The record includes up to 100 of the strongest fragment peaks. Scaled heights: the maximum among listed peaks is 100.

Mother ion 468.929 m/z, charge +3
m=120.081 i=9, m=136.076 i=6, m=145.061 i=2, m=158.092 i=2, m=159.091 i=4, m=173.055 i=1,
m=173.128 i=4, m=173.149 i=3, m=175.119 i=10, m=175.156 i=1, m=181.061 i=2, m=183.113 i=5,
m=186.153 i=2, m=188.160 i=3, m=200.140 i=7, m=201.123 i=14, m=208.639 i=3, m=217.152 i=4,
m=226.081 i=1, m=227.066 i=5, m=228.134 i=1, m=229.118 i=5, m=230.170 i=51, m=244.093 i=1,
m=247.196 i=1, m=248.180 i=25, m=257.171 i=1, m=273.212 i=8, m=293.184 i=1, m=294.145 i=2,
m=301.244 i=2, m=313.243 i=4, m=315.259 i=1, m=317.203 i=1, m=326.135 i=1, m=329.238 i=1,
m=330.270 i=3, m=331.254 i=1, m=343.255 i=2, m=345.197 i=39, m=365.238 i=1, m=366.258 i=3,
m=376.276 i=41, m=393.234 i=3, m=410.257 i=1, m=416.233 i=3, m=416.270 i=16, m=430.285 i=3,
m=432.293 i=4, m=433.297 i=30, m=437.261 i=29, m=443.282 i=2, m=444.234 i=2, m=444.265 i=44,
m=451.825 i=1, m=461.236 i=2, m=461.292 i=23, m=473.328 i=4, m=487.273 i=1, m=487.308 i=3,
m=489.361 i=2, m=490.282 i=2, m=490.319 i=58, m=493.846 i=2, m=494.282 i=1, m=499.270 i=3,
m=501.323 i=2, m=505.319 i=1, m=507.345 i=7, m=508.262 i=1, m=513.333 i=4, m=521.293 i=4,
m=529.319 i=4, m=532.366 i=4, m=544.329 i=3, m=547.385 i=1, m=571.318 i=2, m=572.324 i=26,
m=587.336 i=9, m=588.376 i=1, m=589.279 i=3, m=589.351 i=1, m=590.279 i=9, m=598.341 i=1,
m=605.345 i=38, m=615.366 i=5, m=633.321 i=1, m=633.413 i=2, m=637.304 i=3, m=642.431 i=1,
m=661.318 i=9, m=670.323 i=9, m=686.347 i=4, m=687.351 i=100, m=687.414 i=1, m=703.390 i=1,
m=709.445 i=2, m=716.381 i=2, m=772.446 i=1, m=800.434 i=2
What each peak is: 376.276 y(1) | 433.297 y(2) | 217.152 y(2)^2+ | 490.319 y(3) | 605.345 y(4) | 345.197 b(1) | 444.265 b(2) | 572.324 b(3) | 687.351 b(4) | 800.434 b(5) | 208.639 y(2)-17^2+ | 587.336 y(4)-18 | 670.323 b(4)-17 | 317.203 a(1) | 416.270 a(2) | 544.329 a(3) | 145.061 DG-28 internal | 173.055 DG internal | 200.140 VQ-28 internal | 201.123 DL-28 internal | 228.134 VQ internal | 229.118 DL internal | 244.093 QD internal | 230.170 intact tag
Hits:
1. (+229.16)-DVQDLDGGK(+229.16), 99%
Formula: C54[13C]8H103N13[15N]2O21 | Species: Homo sapiens | Precursor neutral mass: 1403.765 Da | Order taken from the database: none
Probable second peptide in the scan: (+229.16)-AC(+57.02)EAITVGK(+229.16), charge 3, m/z 469.61; its peaks: 461.236 b(2) | 532.366 y(3) | 590.279 b(3) | 633.413 y(4) | 661.318 b(4)

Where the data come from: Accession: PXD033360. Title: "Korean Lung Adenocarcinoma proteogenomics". The sample was taken from Homo sapiens. The sample: material: lung tissue; clinical group: never-smoker lung adenocarcinoma without EGFR or ALK alteration; extract: tryptic peptides, high-pH reversed-phase fraction, global proteome; fraction: 19. Proteins were cut into peptides with trypsin. These are HCD spectra acquired on Q Exactive.